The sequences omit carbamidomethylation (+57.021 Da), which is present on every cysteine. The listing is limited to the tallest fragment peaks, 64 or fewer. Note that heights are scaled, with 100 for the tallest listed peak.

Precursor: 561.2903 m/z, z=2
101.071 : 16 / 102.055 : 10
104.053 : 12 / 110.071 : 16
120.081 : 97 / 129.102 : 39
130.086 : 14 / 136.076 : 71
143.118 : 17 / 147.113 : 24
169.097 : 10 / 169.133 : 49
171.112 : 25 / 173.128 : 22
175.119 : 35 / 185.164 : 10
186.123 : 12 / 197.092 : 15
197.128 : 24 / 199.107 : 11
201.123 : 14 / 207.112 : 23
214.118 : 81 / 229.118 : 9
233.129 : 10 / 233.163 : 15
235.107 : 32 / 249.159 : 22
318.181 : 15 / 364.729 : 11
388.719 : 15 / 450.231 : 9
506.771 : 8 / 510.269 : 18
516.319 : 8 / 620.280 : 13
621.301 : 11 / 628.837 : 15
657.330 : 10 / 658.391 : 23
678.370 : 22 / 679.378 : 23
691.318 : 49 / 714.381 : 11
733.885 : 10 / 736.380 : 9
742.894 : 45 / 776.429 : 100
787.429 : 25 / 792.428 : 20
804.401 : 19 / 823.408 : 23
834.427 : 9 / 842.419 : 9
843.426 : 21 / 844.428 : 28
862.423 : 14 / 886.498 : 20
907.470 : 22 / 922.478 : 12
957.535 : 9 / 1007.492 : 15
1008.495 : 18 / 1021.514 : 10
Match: LGFIAQEMGR
Est. probability: 99%
Mods: none
Elemental formula: C49H80N14O14S
Precursor error: -3.4 ppm
Explained intensity: 23%
Measured neutral mass: 1120.566 Da
Ion assignments:
mz,ion
175.119,y1 +R
620.280,y5
691.318,y6 +A
804.401,y7 +I
1008.495,y9 +GF
171.112,b2 +LG
318.181,b3 +F
143.118,a2
101.071,imm. Q
102.055,imm. E
104.053,imm. M
120.081,imm. F

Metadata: For digestion, trypsin was used. Acquisition details: instrument Orbitrap Exploris 480, fragmentation HCD.